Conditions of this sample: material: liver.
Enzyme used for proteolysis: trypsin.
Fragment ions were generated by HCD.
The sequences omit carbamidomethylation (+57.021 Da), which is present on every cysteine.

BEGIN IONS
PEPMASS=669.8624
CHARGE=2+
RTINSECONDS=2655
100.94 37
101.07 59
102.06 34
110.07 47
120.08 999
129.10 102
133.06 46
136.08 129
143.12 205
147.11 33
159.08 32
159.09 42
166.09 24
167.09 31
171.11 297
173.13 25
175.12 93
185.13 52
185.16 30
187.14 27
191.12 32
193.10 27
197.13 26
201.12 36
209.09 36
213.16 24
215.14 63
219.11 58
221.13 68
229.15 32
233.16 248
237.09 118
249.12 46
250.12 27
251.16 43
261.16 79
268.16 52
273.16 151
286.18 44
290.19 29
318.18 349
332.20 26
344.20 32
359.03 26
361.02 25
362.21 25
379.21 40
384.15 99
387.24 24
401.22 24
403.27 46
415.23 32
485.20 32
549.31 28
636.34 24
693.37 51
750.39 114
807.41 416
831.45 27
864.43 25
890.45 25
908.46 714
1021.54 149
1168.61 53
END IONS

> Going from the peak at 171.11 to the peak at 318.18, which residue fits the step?
The peaks are 147.07 apart, matching phenylalanine (F) with residue mass 147.07.

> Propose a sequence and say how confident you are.
VAFITGGGSGIGFR
Estimated confidence: 99%

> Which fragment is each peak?
175.12 is y1, 379.21 is y3, 549.31 is y5, 636.34 is y6, 693.37 is y7, 750.39 is y8, 807.41 is y9, 908.46 is y10, 1021.54 is y11, 1168.61 is y12, 171.11 is b2, 318.18 is b3, 143.12 is a2, 290.19 is a3, 159.08 is internal TG, 187.14 is internal IT-28, 191.12 is internal AF-28, 197.13 is internal IT-18, 215.14 is internal IT, 219.11 is internal AF, 233.16 is internal FI-28, 261.16 is internal FI, 332.20 is internal AFI, 344.20 is internal FIT-18, 362.21 is internal FIT, 120.08 is immonium F

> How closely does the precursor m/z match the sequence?
That is an error of +0.8 ppm, since the calculated m/z is 669.8619.

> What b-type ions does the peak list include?
b2 and b3.

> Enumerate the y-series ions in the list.
y1, y3, y5, y6, y7, y8, y9, y10, y11 and y12.

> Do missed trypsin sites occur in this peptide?
No, none.